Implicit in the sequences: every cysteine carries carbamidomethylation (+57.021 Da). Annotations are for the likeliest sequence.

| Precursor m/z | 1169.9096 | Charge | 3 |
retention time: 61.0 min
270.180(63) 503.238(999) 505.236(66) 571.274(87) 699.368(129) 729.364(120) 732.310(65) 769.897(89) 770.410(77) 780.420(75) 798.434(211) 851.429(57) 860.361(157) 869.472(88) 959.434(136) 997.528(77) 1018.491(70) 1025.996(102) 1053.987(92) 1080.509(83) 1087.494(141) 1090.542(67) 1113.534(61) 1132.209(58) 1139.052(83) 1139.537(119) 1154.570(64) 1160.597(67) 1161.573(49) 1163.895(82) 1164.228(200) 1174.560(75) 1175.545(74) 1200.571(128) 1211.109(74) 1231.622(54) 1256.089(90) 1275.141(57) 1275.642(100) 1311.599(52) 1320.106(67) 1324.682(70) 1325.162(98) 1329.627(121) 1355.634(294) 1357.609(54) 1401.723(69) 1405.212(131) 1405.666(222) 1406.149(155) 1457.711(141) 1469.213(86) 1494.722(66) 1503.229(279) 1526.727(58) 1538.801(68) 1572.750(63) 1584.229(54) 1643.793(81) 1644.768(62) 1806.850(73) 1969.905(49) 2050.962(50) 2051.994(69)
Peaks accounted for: y4 503.238, y6 +ND 732.310, y7 +Q 860.361, y8 +V 959.434, y9 +Q 1087.494, y10 +L 1200.571, y11 +E 1329.627, y12 +K 1457.711, y12^2 729.364, y13 +D 1572.750, y14 +A 1643.793, y15 +Y 1806.850, y16 +Y 1969.905, y17^2 +H 1053.987, y19^2 +GL 1139.052, y20^2 +A 1174.560, y21^2 +Y 1256.089, y22^2 +Q 1320.106, y23^2 +A 1355.634, y25^2 +KV 1469.213, y26^2 +D 1526.727, y27^2 +D 1584.229, y30^3 +GVA 1132.209, b3 +IGV 270.180, b6 +ADD 571.274, b7 +K 699.368, b8 +V 798.434, b9 +A 869.472, b10 +Q 997.528, b11 +Y 1160.597, b12 +A 1231.622, b14 +GL 1401.723, b15 +H 1538.801, b15^2 769.897, b16^2 +Y 851.429, b19 +YAD 2050.962, b19^2 1025.996, b21^2 +KE 1154.570, b22^2 +L 1211.109, b23^2 +Q 1275.141, b24^2 +V 1324.682, b27^2 +QND 1503.229, y11-H2O 1311.599, b8-H2O 780.420, b27-NH3^2 1494.722, precursor-H2O^3 1163.895, precursor-NH3^3 1164.228, b23^2 M+1 1275.642
Match: IGVADDKVAQYAGLHYYADKELQVQNDPACR
How sure: 0.99
Modified residues: only the fixed ones
Molecular formula: C153H235N43O50S
Intensity explained: 79%
Backbone bonds with an ion: 24 of 30
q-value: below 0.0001
Precursor neutral mass: 3506.707 Da
Residues whose order the peaks leave open: G2-V3, G13-L14, N26-D27, P28-R31

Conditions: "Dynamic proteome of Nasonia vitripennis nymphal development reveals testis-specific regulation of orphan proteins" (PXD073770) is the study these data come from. Sample: Nasonia vitripennis. Protease: trypsin. Data were collected on Q Exactive HF.